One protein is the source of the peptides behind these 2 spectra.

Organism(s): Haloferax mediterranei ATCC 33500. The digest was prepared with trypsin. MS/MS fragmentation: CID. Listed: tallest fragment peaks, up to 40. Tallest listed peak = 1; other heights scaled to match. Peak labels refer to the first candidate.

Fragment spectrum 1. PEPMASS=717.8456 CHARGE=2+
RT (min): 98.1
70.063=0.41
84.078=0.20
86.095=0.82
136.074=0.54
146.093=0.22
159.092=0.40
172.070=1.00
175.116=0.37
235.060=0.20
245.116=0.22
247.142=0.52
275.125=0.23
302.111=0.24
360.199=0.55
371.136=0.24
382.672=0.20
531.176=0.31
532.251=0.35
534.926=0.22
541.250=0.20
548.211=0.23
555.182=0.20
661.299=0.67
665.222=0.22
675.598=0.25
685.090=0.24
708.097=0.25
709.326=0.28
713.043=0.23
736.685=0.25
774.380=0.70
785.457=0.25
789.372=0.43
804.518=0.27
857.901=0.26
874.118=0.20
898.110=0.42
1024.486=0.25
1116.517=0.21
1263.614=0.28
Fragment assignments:
86.095,immonium L/I
159.092,immonium W
172.070,b1
175.116,y1
302.111,b2-NH3
360.199,y4
548.211,b4
661.299,b5
709.326,parent-NH3++
774.380,b6
1263.614,y11
Assignment: (carb)-QFNDILDWAGGR
Conf.: high

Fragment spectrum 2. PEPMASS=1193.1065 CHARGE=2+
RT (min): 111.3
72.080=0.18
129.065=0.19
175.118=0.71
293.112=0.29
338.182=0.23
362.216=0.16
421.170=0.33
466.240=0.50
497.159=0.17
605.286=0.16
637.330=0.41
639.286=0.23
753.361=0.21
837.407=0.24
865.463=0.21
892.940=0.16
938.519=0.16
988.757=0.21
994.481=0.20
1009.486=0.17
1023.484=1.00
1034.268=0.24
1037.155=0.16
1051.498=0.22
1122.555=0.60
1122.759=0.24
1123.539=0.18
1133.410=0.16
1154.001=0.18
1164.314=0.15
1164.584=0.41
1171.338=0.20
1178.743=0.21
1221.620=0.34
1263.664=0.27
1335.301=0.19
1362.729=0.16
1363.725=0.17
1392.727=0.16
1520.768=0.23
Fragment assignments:
72.080,immonium V
175.118,y1
293.112,YE internal
338.182,y2
421.170,YEQ internal
466.240,y3
637.330,y4
639.286,b5
837.407,y6
865.463,y15-NH3++
994.481,b8
1023.484,y8
1051.498,b9
1122.555,y9
1164.584,b10
1221.620,y10
1263.664,b11
1362.729,b12
1363.725,b12 M+1
1520.768,y13
Assignment: AFYEQLLEGLVVGEEAK(carb)QYR
Conf.: high

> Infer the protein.
A-type ATP synthase subunit C (atpC, I3R1C9).

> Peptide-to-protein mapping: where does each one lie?
QFNDILDWAGGR (77-88), AFYEQLLEGLVVGEEAKQYR (184-203).

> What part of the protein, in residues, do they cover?
covered=32; length=348 residues; coverage=9%